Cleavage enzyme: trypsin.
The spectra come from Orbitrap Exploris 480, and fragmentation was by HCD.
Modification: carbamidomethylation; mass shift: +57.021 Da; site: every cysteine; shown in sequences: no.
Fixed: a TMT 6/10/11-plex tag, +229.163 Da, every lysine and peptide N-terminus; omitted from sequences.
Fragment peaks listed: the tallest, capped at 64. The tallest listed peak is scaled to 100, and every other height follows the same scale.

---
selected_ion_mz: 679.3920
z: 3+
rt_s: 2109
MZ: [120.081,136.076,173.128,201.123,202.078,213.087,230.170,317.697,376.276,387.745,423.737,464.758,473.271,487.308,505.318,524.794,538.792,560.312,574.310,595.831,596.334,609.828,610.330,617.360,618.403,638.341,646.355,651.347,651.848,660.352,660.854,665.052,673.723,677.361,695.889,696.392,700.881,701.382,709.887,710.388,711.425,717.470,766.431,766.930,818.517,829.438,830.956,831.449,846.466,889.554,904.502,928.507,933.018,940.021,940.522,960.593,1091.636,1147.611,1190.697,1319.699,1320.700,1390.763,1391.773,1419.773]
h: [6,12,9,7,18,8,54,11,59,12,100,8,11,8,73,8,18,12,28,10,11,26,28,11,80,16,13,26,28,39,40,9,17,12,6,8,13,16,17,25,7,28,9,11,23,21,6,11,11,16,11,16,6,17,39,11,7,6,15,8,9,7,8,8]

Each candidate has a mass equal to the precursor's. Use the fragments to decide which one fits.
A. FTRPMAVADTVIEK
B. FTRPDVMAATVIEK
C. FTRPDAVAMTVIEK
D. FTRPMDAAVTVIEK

The answer is B, FTRPDVMAATVIEK. Tally of matched b and y ions: 12 for A, 22 for B, 15 for C and 12 for D.

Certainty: 99%
Assigned peaks: 120.081 immonium F, 173.128 internal TV-CO, 201.123 internal TV, 213.087 internal PD, 230.170 intact tag, 317.697 b3++, 376.276 y1, 423.737 b5++, 464.758 b6-NH3++, 473.271 b6++, 487.308 y2-H2O, 505.318 y2, 538.792 b7++, 574.310 b8++, 609.828 b9++, 610.330 b9++ isotope, 617.360 b3-NH3, 618.403 y3, 651.347 b10-H2O++, 651.848 b10-H2O++ isotope, 660.352 b10++, 660.854 b10++ isotope, 700.881 b11-H2O++, 701.382 b11-H2O++ isotope, 709.887 b11++, 710.388 b11++ isotope, 717.470 y4, 766.431 b12++, 766.930 b12++ isotope, 818.517 y5, 829.438 b5-NH3, 830.956 b13++, 846.466 b5, 889.554 y6, 928.507 b6-NH3, 960.593 y7, 1091.636 y8, 1147.611 b8, 1190.697 y9, 1319.699 b10, 1320.700 b10 isotope